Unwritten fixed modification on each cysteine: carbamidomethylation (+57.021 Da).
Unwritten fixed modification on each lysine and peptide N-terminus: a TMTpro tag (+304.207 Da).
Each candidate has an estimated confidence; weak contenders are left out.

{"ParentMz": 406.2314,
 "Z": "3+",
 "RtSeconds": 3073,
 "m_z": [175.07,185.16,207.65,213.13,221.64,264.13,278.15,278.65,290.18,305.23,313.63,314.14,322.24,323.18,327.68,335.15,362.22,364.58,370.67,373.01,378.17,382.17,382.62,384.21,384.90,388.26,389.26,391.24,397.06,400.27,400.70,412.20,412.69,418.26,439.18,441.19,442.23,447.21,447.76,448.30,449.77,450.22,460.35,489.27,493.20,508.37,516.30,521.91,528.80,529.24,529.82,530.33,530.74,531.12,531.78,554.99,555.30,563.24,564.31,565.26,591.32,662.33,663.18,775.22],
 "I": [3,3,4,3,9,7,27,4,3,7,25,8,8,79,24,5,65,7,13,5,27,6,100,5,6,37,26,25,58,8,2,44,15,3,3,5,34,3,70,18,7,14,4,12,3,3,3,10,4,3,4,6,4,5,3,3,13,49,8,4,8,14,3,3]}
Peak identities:
y1: 175.07
y2: 290.18
y3: 450.22
y4: 563.24
y5: 662.33
y6++: 388.26
b1: 442.23
b1++: 221.64
b2: 555.30
b2++: 278.15
b3++: 327.68
b4++: 384.21
b6++: 521.91
precursor-H2O+++: 400.27
y4 isotope: 564.31
y5 isotope: 663.18
Interpretation: HLVLCDR 99%
Modifications: only the fixed ones
Calculated mass: 1215.6719 Da
Precursor error: +0.4 ppm
Intensity explained: 26%
Backbone bonds with an ion: 6 of 6
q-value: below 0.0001
From protein: TolB protein (KY5_0227c, A0A291Q171)
Species: Streptomyces formicae
Neutral mass: 1215.672 Da

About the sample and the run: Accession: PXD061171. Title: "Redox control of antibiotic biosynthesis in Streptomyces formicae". Species sampled: Streptomyces formicae. The sample: material: whole-cell biomass; medium: SFM agar; time: 5 days growth. The digesting enzyme was trypsin. Fragmentation: CID; instrument: Orbitrap Eclipse. Fragment tolerance: 0.5 m/z.